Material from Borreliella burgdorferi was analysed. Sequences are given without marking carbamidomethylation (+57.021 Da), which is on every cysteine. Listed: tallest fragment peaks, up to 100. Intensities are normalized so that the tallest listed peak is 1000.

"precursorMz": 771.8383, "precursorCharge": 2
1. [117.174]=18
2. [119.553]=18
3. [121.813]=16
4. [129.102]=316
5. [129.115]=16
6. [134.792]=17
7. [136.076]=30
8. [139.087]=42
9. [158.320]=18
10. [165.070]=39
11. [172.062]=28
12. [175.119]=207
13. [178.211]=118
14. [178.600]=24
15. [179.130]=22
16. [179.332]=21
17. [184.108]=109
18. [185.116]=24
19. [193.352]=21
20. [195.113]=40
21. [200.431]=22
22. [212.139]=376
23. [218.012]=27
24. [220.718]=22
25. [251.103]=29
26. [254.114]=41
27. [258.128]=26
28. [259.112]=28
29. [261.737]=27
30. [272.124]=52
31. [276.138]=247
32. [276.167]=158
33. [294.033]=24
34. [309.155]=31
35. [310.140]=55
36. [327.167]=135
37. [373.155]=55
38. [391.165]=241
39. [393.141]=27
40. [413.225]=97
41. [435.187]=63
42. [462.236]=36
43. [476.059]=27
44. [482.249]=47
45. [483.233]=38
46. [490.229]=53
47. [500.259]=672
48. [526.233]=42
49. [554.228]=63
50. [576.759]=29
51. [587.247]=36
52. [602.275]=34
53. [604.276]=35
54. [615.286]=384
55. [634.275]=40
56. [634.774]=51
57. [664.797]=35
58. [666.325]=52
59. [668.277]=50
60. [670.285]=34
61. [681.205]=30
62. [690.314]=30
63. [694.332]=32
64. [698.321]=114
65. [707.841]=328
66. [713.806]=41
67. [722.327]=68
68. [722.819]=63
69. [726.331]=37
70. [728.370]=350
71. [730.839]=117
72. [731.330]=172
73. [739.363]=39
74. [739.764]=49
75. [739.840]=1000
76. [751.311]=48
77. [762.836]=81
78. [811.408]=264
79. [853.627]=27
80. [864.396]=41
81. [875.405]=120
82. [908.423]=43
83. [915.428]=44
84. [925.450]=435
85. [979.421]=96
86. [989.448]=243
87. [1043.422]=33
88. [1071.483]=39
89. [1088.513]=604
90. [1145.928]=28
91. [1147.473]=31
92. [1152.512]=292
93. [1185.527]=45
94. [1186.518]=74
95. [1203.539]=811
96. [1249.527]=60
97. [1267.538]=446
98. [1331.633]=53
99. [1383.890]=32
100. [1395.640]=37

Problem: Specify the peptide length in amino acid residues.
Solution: It contains 12 residues.

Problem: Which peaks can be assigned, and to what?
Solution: {"y1+": 175.12, "y2+": 276.17, "y3+": 413.23, "y4+": 500.26, "y5+": 615.29, "y6+": 728.37, "y7+": 875.41, "y8+": 989.45, "y9+": 1152.51, "y9++": 576.76, "y11+": 1395.64, "y11++": 698.32, "b2+": 276.14, "b3+": 391.17, "b4+": 554.23, "b5+": 668.28, "b8+": 1043.42, "y4-H2O+": 482.25, "y4-NH3+": 483.23, "y7-CH4SO+": 811.41, "y8-CH4SO+": 925.45, "y9-CH4SO+": 1088.51, "y10-CH4SO+": 1203.54, "y11-CH4SO+": 1331.63, "y11-CH4SO++": 666.33, "b2-CH4SO+": 212.14, "b2-H2O+": 258.13, "b2-NH3+": 259.11, "b3-CH4SO+": 327.17, "b3-H2O+": 373.16, "b4-CH4SO+": 490.23, "b5-CH4SO+": 604.28, "b6-CH4SO+": 751.31, "b7-CH4SO+": 864.40, "b8-CH4SO+": 979.42, "a4+": 526.23, "precursor-CH4SO++": 739.84, "precursor-H2O++": 762.84, "internal DYN": 393.14, "imm(R)": 129.12, "imm(Y)": 136.08}

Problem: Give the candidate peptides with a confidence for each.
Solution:
1. M[Oxidation]KDYNM[Oxidation]IDSHTR (99%)

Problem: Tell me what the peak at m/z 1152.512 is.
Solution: Assignment for m/z 1152.512: y9+, i.e. the last 9 residues (YNMIDSHTR), charge 1+.

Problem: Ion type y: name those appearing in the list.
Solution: y1, y2, y3, y4, y5, y6, y7, y8, y9 and y11.

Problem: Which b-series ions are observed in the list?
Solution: b2, b3, b4, b5 and b8.

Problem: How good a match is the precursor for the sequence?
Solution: Against the calculated m/z of 771.8374, the error is +1.2 ppm.